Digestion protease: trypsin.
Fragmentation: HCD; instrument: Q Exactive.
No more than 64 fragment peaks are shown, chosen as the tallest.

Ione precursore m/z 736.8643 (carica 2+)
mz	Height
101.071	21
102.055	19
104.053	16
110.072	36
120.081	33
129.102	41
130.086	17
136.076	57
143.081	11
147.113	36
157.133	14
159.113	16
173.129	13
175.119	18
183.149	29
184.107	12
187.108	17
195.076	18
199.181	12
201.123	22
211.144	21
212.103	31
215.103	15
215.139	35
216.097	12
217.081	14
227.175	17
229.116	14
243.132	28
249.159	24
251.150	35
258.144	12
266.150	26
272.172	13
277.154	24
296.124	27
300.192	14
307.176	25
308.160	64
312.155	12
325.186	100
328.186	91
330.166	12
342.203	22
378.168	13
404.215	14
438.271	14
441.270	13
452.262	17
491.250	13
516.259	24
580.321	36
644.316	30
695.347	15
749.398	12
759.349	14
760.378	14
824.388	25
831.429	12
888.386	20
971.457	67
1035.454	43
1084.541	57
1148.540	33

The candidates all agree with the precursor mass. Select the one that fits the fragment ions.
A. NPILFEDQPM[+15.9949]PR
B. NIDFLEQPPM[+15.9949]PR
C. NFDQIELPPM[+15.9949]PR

(A)
In terms of matched b and y ions, the counts are 11 for A, 3 for B and 3 for C.

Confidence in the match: 0.99
Peaks accounted for: 101.071 = imm(Q); 102.055 = imm(E); 104.053 = imm(M); 120.081 = imm(F); 175.119 = y(1); 184.107 = a(2); 195.076 = b(2)-NH3; 212.103 = b(2); 272.172 = y(2); 307.176 = b(3)-H2O; 308.160 = b(3)-NH3; 325.186 = b(3); 438.271 = b(4); 452.262 = y(4)-CH4SO; 516.259 = y(4); 580.321 = y(5)-CH4SO; 644.316 = y(5); 695.347 = y(6)-CH4SO; 759.349 = y(6); 824.388 = y(7)-CH4SO; 888.386 = y(7); 971.457 = y(8)-CH4SO; 1035.454 = y(8); 1084.541 = y(9)-CH4SO; 1148.540 = y(9)